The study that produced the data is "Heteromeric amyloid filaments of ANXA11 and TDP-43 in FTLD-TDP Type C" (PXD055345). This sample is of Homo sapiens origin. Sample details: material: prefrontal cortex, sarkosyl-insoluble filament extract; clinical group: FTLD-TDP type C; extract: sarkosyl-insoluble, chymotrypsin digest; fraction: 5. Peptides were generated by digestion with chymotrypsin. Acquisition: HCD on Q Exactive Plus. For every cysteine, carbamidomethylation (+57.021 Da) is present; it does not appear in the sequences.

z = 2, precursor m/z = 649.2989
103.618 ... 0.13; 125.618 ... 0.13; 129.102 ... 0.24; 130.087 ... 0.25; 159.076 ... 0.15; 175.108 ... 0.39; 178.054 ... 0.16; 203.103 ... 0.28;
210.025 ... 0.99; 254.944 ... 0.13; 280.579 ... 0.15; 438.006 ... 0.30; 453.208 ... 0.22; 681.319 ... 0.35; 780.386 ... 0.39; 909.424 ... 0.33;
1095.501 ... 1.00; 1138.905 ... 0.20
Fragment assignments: 453.208 is y3 +RDY, 681.319 is y5 +EV, 780.386 is y6 +V, 909.424 is y7 +E, 1095.501 is y9 +GE, 203.103 is b2 +TT, 175.108 is a2, 159.076 is TG internal
Putative IDs:
  TTGEEVEVRDY, high, 99%
Mods: none
Chemical formula: C54H84N14O23
Monoisotopic mass: 1296.5834 Da
Precursor error: -0.1 ppm
Intensity explained: 54%
From protein: ATP-dependent RNA helicase SUPV3L1, mitochondrial (SUPV3L1, Q8IYB8)
Protein's organism: Homo sapiens